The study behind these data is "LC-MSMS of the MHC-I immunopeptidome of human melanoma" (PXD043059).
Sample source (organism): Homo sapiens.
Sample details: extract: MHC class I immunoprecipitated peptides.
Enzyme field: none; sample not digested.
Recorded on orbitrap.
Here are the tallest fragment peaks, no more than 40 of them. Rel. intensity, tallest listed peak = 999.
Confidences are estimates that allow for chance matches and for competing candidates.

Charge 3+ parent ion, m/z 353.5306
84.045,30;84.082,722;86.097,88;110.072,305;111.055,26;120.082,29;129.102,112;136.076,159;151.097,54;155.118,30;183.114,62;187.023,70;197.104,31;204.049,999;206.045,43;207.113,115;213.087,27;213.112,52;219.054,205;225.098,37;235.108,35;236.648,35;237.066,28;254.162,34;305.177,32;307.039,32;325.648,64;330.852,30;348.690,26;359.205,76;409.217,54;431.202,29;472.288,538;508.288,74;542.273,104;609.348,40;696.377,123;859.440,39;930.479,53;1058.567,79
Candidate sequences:
- KAYSHPRSL, secure, 99%
Modifications: none
Calculated monoisotopic mass: 1057.5669 Da
Error: +2.9 ppm
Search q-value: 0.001
Organism: Homo sapiens
Ion assignments: 84.082 (imm(K-NH3)) | 86.097 (imm(L/I)) | 110.072 (imm(H)) | 136.076 (imm(Y)) | 183.114 (b2-NH3+) | 236.648 (y4++) | 305.177 (y5++) | 348.690 (y6++) | 472.288 (y4+) | 609.348 (y5+) | 696.377 (y6+) | 859.440 (y7+) | 930.479 (y8+)